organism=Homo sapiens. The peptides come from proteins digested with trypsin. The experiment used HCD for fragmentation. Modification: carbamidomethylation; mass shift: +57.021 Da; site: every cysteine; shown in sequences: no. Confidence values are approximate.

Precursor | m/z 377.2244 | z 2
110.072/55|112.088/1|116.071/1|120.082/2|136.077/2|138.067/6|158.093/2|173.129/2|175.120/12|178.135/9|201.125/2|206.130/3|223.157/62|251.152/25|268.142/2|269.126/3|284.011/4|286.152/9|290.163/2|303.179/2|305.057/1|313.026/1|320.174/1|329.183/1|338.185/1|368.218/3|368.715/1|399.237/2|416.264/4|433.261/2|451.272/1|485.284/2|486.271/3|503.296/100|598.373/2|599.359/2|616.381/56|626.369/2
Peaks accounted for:
175.120: y_1
303.179: y_2
416.264: y_3
503.296: y_4
616.381: y_5
251.152: b_2
338.185: b_3
451.272: b_4
158.093: y_1-NH3
286.152: y_2-NH3
399.237: y_3-NH3
485.284: y_4-H2O
486.271: y_4-NH3
598.373: y_5-H2O
599.359: y_5-NH3
320.174: b_3-H2O
433.261: b_4-H2O
223.157: a_2
368.218: precursor-H2O(2+)
173.129: internal-IS-CO
201.125: internal-IS
329.183: internal-SIQ
110.072: immonium H
112.088: immonium R-NH3
Likeliest peptide: HISIQR [0.95]
Share of listed intensity explained: 90% | Precursor neutral mass: 752.434 Da